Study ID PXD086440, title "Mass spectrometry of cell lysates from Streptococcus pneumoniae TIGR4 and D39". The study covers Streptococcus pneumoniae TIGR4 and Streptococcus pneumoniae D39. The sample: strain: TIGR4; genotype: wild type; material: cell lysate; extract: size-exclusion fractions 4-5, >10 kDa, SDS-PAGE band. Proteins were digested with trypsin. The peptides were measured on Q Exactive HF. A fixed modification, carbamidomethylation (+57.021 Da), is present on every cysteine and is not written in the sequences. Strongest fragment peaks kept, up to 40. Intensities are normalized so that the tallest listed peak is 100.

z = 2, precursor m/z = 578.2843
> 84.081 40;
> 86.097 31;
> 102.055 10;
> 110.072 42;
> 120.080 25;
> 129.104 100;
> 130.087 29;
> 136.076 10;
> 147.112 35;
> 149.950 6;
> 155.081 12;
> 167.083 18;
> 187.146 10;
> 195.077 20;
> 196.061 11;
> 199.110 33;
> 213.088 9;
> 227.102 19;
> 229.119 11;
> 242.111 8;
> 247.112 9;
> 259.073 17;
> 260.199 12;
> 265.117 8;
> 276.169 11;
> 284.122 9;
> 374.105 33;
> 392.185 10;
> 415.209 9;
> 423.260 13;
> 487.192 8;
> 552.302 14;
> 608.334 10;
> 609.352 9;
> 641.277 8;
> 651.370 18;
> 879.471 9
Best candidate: EM(ox)DLVEYLK, probability 0.99
Chemical formula: C51H82N10O18S
Theoretical neutral mass: 1154.5529 Da
Share of listed intensity explained: 42%
Order not fixed by the main ion series: E1-M2, D3-L4
Peak annotations:
84.081: imm K-NH3
86.097: imm L/I
102.055: a1
130.087: y1-NH3
136.076: imm Y
147.112: y1
213.088: b2-CH4SO
259.073: b2-H2O
260.199: y2
374.105: b3-H2O
423.260: y3
487.192: b4-H2O
552.302: y4
651.370: y5
879.471: y7